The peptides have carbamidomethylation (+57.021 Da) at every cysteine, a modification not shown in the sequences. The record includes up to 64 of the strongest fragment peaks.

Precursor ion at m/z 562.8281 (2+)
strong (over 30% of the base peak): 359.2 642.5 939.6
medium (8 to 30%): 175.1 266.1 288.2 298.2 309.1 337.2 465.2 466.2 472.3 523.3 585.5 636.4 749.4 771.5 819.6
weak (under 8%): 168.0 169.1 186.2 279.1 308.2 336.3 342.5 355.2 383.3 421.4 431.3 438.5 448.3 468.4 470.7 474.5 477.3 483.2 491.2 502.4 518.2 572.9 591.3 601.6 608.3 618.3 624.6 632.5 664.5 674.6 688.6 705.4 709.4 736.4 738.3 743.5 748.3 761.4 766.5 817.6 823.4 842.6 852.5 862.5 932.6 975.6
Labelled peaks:
* 175.1 = y1 +R
* 288.2 = y2 +I
* 359.2 = y3 +A
* 472.3 = y4 +L
* 585.5 = y5 +L
* 642.5 = y6 +G
* 771.5 = y7 +E
* 842.6 = y8 +A
* 939.6 = y9 +P
* 186.2 = b2 +QG
* 483.2 = b5 +PAE
* 766.5 = b8 +GLL
* 168.0 = b2-H2O
* 266.1 = b3-NH3
* 336.3 = b4-H2O
* 337.2 = b4-NH3
* 465.2 = b5-H2O
* 466.2 = b5-NH3
* 523.3 = b6-NH3
* 636.4 = b7-NH3
* 748.3 = b8-H2O
* 749.4 = b8-NH3
* 819.6 = b9-H2O
* 932.6 = b10-H2O
Proposed sequence: QGPAEGLLAIR
Conf.: firm, 99%
PTMs: none
Molecular formula: C49H85N15O15
Mass error: +5.9 ppm
Matched intensity: 74%
Bonds covered: 9 of 10
Observed mass: 1123.642 Da
Order not fixed by the main ion series: Q1-G2

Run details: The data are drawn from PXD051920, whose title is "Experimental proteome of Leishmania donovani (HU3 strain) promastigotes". The sample analysed here came from Leishmania donovani. Experimental condition: strain: HU3; material: promastigote cells; time: mid-logarithmic growth phase; medium: RPMI with 10% fetal bovine serum and hemin. The proteins were cleaved with trypsin. Mass spectrometer used: LTQ Orbitrap Velos. Expect fragment mass errors of up to 0.5 m/z.